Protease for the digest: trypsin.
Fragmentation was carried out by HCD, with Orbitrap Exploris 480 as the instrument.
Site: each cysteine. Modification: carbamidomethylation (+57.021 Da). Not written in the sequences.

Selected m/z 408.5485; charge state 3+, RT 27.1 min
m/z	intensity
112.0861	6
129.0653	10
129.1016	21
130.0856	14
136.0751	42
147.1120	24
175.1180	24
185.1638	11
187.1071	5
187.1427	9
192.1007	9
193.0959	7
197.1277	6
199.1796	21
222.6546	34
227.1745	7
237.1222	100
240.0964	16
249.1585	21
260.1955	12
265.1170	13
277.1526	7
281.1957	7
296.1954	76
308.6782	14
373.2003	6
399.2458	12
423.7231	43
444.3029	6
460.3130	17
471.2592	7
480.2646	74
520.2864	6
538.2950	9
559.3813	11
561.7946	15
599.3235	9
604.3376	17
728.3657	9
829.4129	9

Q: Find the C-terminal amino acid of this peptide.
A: Arginine [R].

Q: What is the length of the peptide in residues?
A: The peptide is 10 residues long.

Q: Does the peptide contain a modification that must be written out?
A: None to report.

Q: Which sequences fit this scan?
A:
#1 TYLTEGDLRR 99%

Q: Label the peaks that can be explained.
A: 112.0861 immonium R-NH3 | 136.0751 immonium Y | 175.1180 y(1) | 222.6546 y(3)²⁺ | 237.1222 a(2) | 249.1585 internal-YL-CO | 265.1170 b(2) | 277.1526 internal-YL | 308.6782 y(5)²⁺ | 373.2003 y(6)²⁺ | 423.7231 y(7)²⁺ | 444.3029 y(3) | 471.2592 y(8)-H2O²⁺ | 480.2646 y(8)²⁺ | 561.7946 y(9)²⁺ | 599.3235 y(5)-NH3 | 728.3657 y(6)-NH3 | 829.4129 y(7)-NH3

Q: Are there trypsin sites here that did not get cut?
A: The sequence shows 1: after R9.

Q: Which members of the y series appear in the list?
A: y1, y3, y5, y6, y7, y8 and y9.

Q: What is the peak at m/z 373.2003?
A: Peak at m/z 373.2003, assigned y(6)²⁺: the last 6 residues (EGDLRR), charge 2+.

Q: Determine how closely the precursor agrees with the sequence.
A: Computed m/z 408.5508, giving -5.7 ppm error.